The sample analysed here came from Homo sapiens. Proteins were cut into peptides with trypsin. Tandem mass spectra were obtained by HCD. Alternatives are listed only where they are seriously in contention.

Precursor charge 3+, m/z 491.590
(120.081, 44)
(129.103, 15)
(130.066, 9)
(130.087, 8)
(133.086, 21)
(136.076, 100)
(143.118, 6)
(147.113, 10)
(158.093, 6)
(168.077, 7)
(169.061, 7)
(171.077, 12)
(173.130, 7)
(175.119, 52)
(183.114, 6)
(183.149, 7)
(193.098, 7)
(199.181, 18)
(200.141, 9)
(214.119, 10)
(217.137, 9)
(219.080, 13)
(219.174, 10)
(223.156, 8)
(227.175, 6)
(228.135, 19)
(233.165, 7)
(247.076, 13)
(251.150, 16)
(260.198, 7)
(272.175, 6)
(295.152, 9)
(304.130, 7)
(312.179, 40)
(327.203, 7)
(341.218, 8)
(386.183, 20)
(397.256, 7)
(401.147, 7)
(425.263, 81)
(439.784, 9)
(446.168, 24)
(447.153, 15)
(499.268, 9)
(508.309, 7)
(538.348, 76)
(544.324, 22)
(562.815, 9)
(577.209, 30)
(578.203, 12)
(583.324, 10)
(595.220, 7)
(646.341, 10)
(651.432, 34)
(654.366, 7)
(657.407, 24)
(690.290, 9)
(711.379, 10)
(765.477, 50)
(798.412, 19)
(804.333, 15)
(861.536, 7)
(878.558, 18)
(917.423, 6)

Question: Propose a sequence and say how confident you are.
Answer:
* QGYN(deam)MLNLLIHR	90%

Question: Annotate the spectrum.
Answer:
136.076: imm. Y
425.263: y3
538.348: y4
175.119: y1
765.477: y6
312.179: y2
651.432: y5
577.209: b5-H2O
446.168: b4-H2O
228.135: int. LN
199.181: int. LL-CO
878.558: y7
251.150: int. IH
804.333: b7-H2O
447.153: b4-NH3
247.076: int. N(deam)M
219.080: int. N(deam)M-CO
200.141: int. LN-CO
295.152: y2-NH3
690.290: b6-H2O
439.784: y7++
562.815: y9++
341.218: int. LNL
223.156: int. IH-CO
168.077: b2-H2O
169.061: b2-NH3
861.536: y7-NH3
595.220: b5
227.175: int. LL
158.093: a2
917.423: b8-H2O